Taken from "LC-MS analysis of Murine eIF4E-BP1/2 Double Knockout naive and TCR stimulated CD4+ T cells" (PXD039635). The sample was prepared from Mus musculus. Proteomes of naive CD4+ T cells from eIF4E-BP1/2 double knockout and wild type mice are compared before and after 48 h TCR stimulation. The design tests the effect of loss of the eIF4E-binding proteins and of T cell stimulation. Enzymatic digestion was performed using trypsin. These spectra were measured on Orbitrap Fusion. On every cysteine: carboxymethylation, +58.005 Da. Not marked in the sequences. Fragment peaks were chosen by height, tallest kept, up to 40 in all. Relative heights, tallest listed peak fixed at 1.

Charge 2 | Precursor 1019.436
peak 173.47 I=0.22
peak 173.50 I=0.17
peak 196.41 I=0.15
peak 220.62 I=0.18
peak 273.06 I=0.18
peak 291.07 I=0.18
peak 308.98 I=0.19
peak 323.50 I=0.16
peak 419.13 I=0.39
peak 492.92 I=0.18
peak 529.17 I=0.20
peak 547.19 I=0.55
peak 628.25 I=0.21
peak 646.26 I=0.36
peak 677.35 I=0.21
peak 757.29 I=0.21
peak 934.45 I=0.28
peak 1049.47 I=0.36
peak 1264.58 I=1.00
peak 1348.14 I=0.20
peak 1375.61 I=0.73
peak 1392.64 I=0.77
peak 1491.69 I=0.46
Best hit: CEQQVQSQDQENTSDLK [0.98]
Elemental formula: C79H128N24O37S
Theoretical neutral mass: 2036.8593 Da
Protein match: Leucine-rich repeat flightless-interacting protein 1 (Lrrfip1, Q3UZ39)
Protein positions: 311-327
Observed mass: 2036.857 Da
Order not shown by the fragments: C1-E2, S7-Q8, Q10-E11, N12-K17
Assignments: b2-H2O+ (273.06), b2+ (291.07), b3+ (419.13), b4-H2O+ (529.17), b4+ (547.19), b5-H2O+ (628.25), b5+ (646.26), y6+ (677.35), b6-NH3+ (757.29), y8+ (934.45), y9+ (1049.47), y11+ (1264.58), y12-NH3+ (1375.61), y12+ (1392.64), y13+ (1491.69)